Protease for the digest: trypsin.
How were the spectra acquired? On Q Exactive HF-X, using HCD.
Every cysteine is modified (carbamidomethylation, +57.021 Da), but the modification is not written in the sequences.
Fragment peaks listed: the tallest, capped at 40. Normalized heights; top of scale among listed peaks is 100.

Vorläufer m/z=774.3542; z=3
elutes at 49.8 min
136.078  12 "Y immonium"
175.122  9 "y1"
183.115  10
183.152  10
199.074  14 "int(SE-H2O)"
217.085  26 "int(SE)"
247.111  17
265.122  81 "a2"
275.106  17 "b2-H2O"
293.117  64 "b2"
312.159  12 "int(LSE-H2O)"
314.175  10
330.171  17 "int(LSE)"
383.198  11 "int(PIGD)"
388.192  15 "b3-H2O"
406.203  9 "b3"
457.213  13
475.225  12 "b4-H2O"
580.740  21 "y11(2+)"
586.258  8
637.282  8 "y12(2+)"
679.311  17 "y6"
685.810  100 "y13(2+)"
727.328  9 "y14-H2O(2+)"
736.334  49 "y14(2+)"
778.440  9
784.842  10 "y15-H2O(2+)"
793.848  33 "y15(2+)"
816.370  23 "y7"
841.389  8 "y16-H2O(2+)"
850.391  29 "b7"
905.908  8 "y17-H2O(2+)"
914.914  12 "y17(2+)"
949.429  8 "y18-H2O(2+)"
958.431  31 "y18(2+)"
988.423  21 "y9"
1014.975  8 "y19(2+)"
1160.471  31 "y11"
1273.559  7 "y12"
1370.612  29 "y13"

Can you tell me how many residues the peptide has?
The peptide has 21 residues.

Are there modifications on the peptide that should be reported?
None to report.

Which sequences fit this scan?
EYLSELDTPIGDGDHGMNMAR
Posterior probability: 99%